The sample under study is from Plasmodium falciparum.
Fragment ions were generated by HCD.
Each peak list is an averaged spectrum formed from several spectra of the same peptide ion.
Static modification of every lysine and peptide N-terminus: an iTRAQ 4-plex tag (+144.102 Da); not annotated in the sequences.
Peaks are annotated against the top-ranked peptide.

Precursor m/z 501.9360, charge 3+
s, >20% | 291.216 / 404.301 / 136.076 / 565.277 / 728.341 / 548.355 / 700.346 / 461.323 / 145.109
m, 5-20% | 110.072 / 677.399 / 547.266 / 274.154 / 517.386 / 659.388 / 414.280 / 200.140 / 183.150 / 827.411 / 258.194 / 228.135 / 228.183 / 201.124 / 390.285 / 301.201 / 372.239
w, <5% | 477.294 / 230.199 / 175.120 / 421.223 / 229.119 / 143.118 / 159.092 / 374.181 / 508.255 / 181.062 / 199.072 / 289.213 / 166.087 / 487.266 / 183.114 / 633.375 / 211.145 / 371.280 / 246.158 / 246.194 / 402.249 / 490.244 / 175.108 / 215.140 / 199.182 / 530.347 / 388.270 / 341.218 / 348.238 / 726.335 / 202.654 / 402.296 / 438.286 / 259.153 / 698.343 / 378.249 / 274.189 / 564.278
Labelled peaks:
136.08  Imm-Y
145.11  cleaved tag
201.12  VE-28 internal
202.65  y2(2+)
229.12  VE internal
246.16  a1
274.15  b1
274.19  y1-17
291.22  y1
404.30  y2
421.22  b2
461.32  y3
490.24  b3-18
508.26  b3
530.35  y4-18
547.27  b4-18
548.36  y4
565.28  b4
659.39  y5-18
677.40  y5
700.35  a5
728.34  b5
827.41  b6
Possible sequences:
1. EFSGYVESGLK (confidence 99%)
Molecular formula: C63[13C]6H106N14[15N]2O21
Calculated monoisotopic mass: 1502.7860 Da
Intensity explained: 72%